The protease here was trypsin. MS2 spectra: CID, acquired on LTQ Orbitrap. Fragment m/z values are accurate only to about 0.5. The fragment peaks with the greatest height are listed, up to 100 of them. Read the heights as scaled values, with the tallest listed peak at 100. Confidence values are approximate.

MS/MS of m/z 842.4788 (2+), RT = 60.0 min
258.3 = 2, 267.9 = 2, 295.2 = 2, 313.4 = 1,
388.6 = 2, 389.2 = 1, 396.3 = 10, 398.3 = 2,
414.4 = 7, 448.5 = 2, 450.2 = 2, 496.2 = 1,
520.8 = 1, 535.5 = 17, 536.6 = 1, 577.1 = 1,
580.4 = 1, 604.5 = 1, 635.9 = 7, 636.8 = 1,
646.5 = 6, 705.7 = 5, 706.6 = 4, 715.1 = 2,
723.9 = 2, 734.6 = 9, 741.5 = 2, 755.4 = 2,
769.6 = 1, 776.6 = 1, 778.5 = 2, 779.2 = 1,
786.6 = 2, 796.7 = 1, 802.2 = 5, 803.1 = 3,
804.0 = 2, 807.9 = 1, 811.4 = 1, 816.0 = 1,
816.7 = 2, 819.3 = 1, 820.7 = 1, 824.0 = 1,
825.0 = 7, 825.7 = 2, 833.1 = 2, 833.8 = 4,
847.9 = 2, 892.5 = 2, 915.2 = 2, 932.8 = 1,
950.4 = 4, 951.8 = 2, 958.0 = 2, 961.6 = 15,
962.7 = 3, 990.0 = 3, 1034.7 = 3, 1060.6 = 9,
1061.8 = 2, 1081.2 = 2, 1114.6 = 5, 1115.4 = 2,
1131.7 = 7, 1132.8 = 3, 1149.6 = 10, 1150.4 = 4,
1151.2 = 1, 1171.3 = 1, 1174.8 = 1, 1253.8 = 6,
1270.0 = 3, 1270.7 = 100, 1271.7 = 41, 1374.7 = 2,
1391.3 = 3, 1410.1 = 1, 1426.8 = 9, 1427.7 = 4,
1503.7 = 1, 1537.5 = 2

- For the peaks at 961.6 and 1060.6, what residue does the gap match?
  For a gap of 99.0, the match is valine (V), with residue mass 99.1.

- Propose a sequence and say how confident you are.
  #1 EKGVPLVNIAQPYQK (firm)

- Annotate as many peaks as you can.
  396.3 = b4-H2O | 414.4 = b4 | 535.5 = y4 | 536.6 = y4 isotope | 635.9 = y11++ | 646.5 = y5-NH3 | 734.6 = y6 | 950.4 = b9 | 961.6 = y8 | 962.7 = y8 isotope | 1060.6 = y9 | 1131.7 = b11-H2O | 1149.6 = b11 | 1253.8 = y11-NH3 | 1270.7 = y11 | 1271.7 = y11 isotope | 1426.8 = y13 | 1427.7 = y13 isotope